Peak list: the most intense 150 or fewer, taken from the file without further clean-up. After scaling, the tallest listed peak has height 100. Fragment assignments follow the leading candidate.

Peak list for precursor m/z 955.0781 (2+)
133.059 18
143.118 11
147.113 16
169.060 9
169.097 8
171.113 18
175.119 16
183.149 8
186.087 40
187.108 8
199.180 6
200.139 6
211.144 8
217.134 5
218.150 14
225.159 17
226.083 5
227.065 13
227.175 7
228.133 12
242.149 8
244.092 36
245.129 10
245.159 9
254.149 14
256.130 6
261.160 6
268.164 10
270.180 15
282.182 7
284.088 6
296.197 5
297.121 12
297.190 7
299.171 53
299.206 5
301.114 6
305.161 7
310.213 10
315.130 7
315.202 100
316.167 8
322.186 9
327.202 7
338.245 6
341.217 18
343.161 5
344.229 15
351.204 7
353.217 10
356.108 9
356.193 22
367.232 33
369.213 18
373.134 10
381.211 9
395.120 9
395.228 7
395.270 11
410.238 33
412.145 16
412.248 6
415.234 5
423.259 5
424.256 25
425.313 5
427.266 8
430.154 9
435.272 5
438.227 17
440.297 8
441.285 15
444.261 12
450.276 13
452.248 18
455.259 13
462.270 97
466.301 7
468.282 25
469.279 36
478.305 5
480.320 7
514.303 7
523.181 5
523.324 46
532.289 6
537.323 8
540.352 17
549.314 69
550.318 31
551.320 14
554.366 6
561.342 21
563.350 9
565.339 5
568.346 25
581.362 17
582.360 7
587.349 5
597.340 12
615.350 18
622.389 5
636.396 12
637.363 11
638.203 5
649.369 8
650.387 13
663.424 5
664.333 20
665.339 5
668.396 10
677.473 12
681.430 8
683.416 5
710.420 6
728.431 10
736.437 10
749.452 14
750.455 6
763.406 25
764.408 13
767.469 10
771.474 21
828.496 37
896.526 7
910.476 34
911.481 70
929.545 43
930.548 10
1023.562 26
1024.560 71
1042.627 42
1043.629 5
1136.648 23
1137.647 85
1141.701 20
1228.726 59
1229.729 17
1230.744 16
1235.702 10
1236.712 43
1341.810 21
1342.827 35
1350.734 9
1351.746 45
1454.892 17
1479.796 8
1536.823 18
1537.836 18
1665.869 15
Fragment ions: y1+ 147.113 | y2+ 218.150 | y3+ 315.202 | y4+ 462.270 | y5+ 561.342 | y7+ 771.474 | y8+ 828.496 | y9+ 929.545 | y10+ 1042.627 | y11+ 1141.701 | y12+ 1228.726 | y13+ 1341.810 | y14+ 1454.892 | b3+ 270.180 | b4+ 327.202 | b5+ 455.259 | b6+ 568.346 | b7+ 681.430 | y2-H2O+ 200.139 | y3-H2O+ 297.190 | y4-H2O+ 444.261 | b7-H2O+ 663.424 | a4+ 299.206 | a5+ 427.266 | a6+ 540.352 | internal GLG 228.133 | internal TGP 256.130 | internal GPL 268.164 | internal LGQ 299.171 | internal PLV 310.213 | internal FPA 316.167 | internal GLGQ 356.193 | internal GPLV 367.232 | internal ITGP 369.213 | internal VFPA 415.234 | y9+ isotope 930.548 | y10+ isotope 1043.629 | y12+ isotope 1229.729
Match: VGLGQLISVITGPLVFPAK
Estimated probability: 0.99
Bond coverage: 15 of 18
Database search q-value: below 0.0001
Species: Schistosoma mansoni
Stretches of unproven order: V1-L3, P13-L14
Likely interfering peptide: DQEGQDVLLFVDNIFR, charge 2, m/z 954.48; its peaks: y1+ 175.119 | b2+ 244.092 | y2+ 322.186 | b3+ 373.134 | b4+ 430.154 | y3+ 435.272 | y4+ 549.314 | y6+ 763.406 | y7+ 910.476 | y8+ 1023.562 | y9+ 1136.648 | y11+ 1350.734

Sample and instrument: This sample is of Schistosoma mansoni origin. Recorded for this sample: material: male head; time: adult, 45 days after mouse infection; sex: male. enzyme=trypsin.